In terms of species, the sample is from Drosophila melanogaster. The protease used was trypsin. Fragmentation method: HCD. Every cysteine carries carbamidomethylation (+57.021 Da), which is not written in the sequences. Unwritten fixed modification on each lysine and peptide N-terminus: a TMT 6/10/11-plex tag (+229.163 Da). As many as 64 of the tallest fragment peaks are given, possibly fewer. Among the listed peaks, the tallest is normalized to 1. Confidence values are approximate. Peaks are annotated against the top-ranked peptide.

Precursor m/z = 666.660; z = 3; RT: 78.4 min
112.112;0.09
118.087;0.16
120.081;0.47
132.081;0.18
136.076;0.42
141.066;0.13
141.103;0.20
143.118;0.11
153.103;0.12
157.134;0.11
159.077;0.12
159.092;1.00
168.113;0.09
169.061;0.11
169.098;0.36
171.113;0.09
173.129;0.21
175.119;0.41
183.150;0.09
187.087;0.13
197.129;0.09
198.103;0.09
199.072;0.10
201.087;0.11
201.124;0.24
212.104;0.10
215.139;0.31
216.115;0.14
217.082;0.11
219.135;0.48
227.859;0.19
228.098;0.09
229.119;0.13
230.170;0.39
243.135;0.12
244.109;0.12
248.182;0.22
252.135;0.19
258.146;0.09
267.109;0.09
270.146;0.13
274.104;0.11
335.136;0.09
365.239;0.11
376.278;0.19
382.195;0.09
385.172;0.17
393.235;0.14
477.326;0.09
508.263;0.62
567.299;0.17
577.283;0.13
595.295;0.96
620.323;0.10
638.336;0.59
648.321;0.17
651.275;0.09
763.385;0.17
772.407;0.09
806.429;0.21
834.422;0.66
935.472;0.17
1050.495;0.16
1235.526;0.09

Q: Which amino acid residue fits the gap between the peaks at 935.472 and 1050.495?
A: Observed difference: 115.023. Matching residue: aspartate (D). Residue mass: 115.027.

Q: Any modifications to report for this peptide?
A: Modifications to report: none.

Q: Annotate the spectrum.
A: 118.087 = y(1) | 136.076 = immonium Y | 141.066 = int SA-18 | 141.103 = int AP-28 | 143.118 = int LG-28 | 159.077 = int SA | 159.092 = immonium W | 169.098 = int AP | 171.113 = int LG | 199.072 = int TD-18 | 201.124 = y(2)-18 | 216.115 = int GW-28 | 217.082 = int TD | 219.135 = y(2) | 230.170 = tag ion | 244.109 = int GW | 252.135 = int PAT-18 | 270.146 = int PAT | 274.104 = int DSA | 365.239 = a(1) | 385.172 = int PATD | 393.235 = b(1) | 508.263 = b(2) | 567.299 = a(3) | 577.283 = b(3)-18 | 595.295 = b(3) | 648.321 = b(4)-18 | 763.385 = b(5) | 806.429 = a(6) | 834.422 = b(6) | 935.472 = b(7) | 1050.495 = b(8)

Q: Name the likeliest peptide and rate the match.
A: YDSAPATDGSGTALGWTV
Match probability: 99%

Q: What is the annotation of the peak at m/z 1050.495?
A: The identity of the m/z 1050.495 peak is b(8): the first 8 residues (YDSAPATD), charge 1+.

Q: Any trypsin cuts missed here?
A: The peptide contains none.

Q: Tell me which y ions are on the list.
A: y1 and y2.

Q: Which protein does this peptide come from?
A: Streptavidin (P22629, Streptomyces avidinii), residues 84 to 101.